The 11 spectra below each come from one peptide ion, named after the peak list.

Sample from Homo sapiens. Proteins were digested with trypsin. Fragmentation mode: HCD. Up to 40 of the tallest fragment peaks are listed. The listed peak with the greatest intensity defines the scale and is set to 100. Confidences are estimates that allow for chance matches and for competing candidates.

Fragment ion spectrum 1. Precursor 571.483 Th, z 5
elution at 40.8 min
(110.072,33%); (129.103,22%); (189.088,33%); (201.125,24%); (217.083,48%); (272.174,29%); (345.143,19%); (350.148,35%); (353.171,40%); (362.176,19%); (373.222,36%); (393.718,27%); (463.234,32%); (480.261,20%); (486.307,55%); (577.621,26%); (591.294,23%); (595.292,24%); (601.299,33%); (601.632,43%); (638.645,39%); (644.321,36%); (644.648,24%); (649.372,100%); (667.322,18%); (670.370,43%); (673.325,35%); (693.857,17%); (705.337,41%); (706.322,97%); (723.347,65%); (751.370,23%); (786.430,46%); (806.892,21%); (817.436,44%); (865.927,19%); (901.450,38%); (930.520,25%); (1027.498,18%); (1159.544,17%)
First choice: QTHLQDLSEATQDVKEEN[+0.9840]HYLTPR 99%
Explained peaks:
- y2, 272.174
- y3, 373.222
- y4, 486.307
- y5, 649.372
- y6, 786.430
- y6^2, 393.718
- y7, 901.450
- y9, 1159.544
- y10^2, 644.321
- y11^2, 693.857
- y12^2, 751.370
- y14^2, 865.927
- y14^3, 577.621
- y15^3, 601.299
- y17^3, 673.325
- b4, 480.261
- b6, 723.347
- b6^2, 362.176
- y13-NH3^2, 806.892
- b3-NH3, 350.148
- b4-NH3, 463.234
- b5-NH3, 591.294
- b6-H2O, 705.337
- b6-NH3, 706.322
- b6-H2O^2, 353.171
- int SE-CO, 189.088
- int LS, 201.125
- int SE, 217.083
- int TQD, 345.143
- imm(H), 110.072
- y15^3 iso1, 601.632

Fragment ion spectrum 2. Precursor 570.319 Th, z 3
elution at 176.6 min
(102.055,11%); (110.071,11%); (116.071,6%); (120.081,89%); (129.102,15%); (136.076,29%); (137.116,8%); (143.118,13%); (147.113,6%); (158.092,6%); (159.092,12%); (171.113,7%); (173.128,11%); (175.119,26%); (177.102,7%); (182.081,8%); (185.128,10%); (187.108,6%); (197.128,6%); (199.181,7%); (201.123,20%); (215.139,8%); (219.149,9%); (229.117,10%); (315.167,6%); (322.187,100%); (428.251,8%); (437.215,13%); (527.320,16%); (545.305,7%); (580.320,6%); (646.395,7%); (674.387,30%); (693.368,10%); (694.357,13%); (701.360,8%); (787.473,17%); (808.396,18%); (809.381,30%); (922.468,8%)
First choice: KADIVFLLDGSIN[+0.9840]FR 99%
Explained peaks:
- y1, 175.119
- y2, 322.187
- y3, 437.215
- y6, 694.357
- y7, 809.381
- y8, 922.468
- b3, 315.167
- b4, 428.251
- b5, 527.320
- b6, 674.387
- b7, 787.473
- b11^2, 580.320
- y1-NH3, 158.092
- a6, 646.395
- int SI-CO, 173.128
- int SI, 201.123
- int DI, 229.117
- imm(F), 120.081

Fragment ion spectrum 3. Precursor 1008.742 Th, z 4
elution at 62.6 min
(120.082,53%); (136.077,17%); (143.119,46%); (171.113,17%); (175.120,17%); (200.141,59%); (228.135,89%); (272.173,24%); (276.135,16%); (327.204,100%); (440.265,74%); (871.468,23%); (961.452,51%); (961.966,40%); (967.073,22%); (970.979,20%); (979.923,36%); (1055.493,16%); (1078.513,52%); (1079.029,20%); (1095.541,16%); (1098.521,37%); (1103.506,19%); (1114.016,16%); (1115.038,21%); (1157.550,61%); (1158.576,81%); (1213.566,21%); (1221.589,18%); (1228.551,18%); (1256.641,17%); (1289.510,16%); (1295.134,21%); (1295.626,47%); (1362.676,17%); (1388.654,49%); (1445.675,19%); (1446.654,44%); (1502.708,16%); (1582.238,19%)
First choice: NLVWTSGISALDGEFQSASEVDFYIDKDM[+15.9949]IHIADTK 90%
Explained peaks:
- y18^2, 1078.513
- y20^2, 1157.550
- y21^2, 1221.589
- y25^2, 1445.675
- b2, 228.135
- b3, 327.204
- b8, 871.468
- y16-NH3^2, 961.966
- a2, 200.141
- int GI-CO, 143.119
- int GI, 171.113
- int FQ, 276.135
- imm(F), 120.082
- imm(Y), 136.077

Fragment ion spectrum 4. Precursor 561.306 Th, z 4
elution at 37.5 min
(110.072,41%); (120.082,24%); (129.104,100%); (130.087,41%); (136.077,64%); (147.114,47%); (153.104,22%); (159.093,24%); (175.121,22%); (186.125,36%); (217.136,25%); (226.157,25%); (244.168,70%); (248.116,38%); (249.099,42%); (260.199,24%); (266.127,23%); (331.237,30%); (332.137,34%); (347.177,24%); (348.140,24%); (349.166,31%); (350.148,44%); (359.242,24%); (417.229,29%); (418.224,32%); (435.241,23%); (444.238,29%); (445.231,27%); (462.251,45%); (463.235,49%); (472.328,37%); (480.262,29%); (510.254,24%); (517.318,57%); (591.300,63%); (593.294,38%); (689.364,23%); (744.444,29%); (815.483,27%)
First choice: QHTIMPSKVNYQANIWALK 99%
Explained peaks:
- y1, 147.114
- y2, 260.199
- y3, 331.237
- y4, 517.318
- y6, 744.444
- y7, 815.483
- b2, 266.127
- b4, 480.262
- b8^2, 462.251
- y1-H2O, 129.104
- y1-NH3, 130.087
- b2-H2O, 248.116
- b2-NH3, 249.099
- b3-H2O, 349.166
- b3-NH3, 350.148
- b4-NH3, 463.235
- b5-H2O, 593.294
- int PSKVNY, 689.364
- imm(H), 110.072
- imm(Y), 136.077
- imm(W), 159.093

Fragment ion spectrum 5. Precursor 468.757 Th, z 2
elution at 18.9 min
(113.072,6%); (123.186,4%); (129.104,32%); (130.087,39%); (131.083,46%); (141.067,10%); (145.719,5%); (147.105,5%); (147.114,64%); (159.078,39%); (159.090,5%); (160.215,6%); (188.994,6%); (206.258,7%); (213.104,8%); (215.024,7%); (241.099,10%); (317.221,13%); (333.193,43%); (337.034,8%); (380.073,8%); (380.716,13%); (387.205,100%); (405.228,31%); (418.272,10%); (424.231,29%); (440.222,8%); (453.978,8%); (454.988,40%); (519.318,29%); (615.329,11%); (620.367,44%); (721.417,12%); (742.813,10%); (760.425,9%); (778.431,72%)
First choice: ASGTTTTAVK 99%
Explained peaks:
- y1, 147.114
- y3, 317.221
- y4, 418.272
- y5, 519.318
- y6, 620.367
- y7, 721.417
- y8, 778.431
- b2, 159.078
- y1-H2O, 129.104
- y1-NH3, 130.087
- y8-H2O, 760.425
- y8-H2O^2, 380.716
- y9-H2O^2, 424.231
- b2-H2O, 141.067
- a2, 131.083

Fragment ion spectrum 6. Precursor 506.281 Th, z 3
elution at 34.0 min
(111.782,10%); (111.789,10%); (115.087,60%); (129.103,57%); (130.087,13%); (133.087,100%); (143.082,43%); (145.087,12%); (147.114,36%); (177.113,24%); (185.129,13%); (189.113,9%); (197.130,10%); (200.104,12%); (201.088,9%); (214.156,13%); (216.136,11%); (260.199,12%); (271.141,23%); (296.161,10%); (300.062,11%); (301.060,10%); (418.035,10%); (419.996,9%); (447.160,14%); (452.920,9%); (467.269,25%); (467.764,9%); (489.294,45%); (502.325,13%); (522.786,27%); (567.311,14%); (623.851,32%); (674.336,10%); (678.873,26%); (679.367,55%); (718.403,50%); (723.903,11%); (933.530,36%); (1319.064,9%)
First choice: AAQLAESKTDELIK 99%
Explained peaks:
- y1, 147.114
- y2, 260.199
- y4, 502.325
- y6, 718.403
- y8, 933.530
- y8^2, 467.269
- y10^2, 567.311
- y11^2, 623.851
- b2, 143.082
- b3, 271.141
- y1-H2O, 129.103
- y1-NH3, 130.087
- y9-H2O^2, 522.786
- y12-H2O^2, 678.873
- y12-NH3^2, 679.367
- a2, 115.087
- int LA, 185.129
- int AQ, 200.104
- int AE, 201.088
- int SK, 216.136

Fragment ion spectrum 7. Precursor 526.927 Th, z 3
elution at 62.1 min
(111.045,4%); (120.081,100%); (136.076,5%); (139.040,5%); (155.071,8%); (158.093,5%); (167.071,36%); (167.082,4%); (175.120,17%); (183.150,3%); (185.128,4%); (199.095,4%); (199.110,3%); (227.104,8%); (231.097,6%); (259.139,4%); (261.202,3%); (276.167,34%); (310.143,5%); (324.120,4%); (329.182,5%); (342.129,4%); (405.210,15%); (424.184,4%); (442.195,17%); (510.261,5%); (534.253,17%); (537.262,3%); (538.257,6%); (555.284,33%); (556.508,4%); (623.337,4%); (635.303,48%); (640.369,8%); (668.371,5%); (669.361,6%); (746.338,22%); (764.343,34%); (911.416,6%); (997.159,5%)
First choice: LPETNLFETEETR 99%
Explained peaks:
- y1, 175.120
- y2, 276.167
- y3, 405.210
- y4, 534.253
- y5, 635.303
- y6, 764.343
- y7, 911.416
- b5, 555.284
- b6, 668.371
- y1-NH3, 158.093
- y2-NH3, 259.139
- y6-H2O, 746.338
- b5-H2O, 537.262
- b5-NH3, 538.257
- a2, 183.150
- a6, 640.369
- int PE-CO, 199.110
- int PE, 227.104
- int ET, 231.097
- int TNL, 329.182
- int PETN, 442.195
- imm(F), 120.081

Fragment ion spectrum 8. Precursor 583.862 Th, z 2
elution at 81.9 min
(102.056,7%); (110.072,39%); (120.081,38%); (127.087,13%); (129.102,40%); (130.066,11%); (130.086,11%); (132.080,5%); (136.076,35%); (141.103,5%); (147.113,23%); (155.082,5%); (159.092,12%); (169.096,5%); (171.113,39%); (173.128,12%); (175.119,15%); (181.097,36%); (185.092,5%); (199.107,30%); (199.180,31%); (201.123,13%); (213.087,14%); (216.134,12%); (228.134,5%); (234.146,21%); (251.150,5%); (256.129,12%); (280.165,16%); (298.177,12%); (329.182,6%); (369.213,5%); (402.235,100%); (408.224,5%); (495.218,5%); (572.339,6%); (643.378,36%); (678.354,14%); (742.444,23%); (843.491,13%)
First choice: LLPTVAGIPASK 99%
Explained peaks:
- y1, 147.113
- y2, 234.146
- y4, 402.235
- y6, 572.339
- y7, 643.378
- y8, 742.444
- y9, 843.491
- y1-H2O, 129.102
- y1-NH3, 130.086
- y2-H2O, 216.134
- a2, 199.180
- int VAG, 228.134
- int PAS, 256.129
- int PTV-H2O, 280.165
- int PTV, 298.177
- int TVAG, 329.182
- int PTVA, 369.213

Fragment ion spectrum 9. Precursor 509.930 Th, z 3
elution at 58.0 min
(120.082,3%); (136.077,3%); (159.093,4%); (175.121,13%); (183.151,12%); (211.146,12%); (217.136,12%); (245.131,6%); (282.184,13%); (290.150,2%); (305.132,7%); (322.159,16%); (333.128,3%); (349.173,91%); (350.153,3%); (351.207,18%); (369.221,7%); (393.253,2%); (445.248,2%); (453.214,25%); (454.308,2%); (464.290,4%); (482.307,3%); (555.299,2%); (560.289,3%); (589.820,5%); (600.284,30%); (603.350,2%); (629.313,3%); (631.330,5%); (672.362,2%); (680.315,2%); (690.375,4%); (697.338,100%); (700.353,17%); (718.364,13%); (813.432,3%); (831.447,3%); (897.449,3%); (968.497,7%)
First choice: WYPLASLPFYDR 99%
Explained peaks:
- y1, 175.121
- y2, 290.150
- y3, 453.214
- y4, 600.284
- y5, 697.338
- y5^2, 349.173
- y7, 897.449
- y8, 968.497
- y10^2, 589.820
- b2, 350.153
- b4, 560.289
- b5, 631.330
- b6, 718.364
- b7, 831.447
- y5-NH3, 680.315
- b6-H2O, 700.353
- b7-H2O, 813.432
- a2, 322.159
- int PL-CO, 183.151
- int PL, 211.146
- int PF-CO, 217.136
- int PF, 245.131
- int PLA, 282.184
- int YPLA, 445.248
- imm(F), 120.082
- imm(Y), 136.077
- imm(W), 159.093

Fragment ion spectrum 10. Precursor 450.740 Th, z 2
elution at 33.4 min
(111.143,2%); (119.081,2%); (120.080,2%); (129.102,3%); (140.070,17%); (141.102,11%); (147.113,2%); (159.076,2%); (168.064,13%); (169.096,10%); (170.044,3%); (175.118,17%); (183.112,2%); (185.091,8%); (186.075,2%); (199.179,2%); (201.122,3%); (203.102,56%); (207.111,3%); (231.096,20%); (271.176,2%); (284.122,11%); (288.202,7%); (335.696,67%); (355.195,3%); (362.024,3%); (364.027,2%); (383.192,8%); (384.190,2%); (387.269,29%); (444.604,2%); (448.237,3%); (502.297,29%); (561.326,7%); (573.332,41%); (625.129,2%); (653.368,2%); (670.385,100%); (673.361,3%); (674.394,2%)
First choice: TQ[+0.9840]PADVLR 99%
Explained peaks:
- y1, 175.118
- y2, 288.202
- y3, 387.269
- y4, 502.297
- y5, 573.332
- y6, 670.385
- y6^2, 335.696
- b2, 231.096
- y2-NH3, 271.176
- a2, 203.102
- int PA-CO, 141.102
- int PA, 169.096
- int PAD, 284.122
- int PADV, 383.192

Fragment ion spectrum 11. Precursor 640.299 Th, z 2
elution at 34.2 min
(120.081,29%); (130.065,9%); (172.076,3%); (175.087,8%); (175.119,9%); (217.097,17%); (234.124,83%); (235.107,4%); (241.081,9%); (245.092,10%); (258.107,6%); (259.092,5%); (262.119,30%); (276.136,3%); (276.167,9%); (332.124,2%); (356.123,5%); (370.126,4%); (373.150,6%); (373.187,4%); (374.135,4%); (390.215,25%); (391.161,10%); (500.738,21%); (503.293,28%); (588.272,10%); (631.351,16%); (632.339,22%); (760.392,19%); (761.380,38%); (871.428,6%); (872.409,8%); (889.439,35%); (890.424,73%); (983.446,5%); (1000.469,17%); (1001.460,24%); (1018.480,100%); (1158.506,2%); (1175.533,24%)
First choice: NFQ[+0.9840]EEQINTR 98%
Explained peaks:
- y1, 175.119
- y2, 276.167
- y4, 503.293
- y5, 631.351
- y6, 760.392
- y7, 889.439
- y8, 1018.480
- b2, 262.119
- b3, 391.161
- y3-NH3, 373.187
- y7-H2O, 871.428
- y7-NH3, 872.409
- y8-H2O, 1000.469
- y8-NH3, 1001.460
- y8-H2O^2, 500.738
- b2-NH3, 245.092
- b3-H2O, 373.150
- b3-NH3, 374.135
- a2, 234.124
- int Q[+0.9840]E-H2O, 241.081
- int EQ, 258.107
- int Q[+0.9840]E, 259.092
- imm(F), 120.081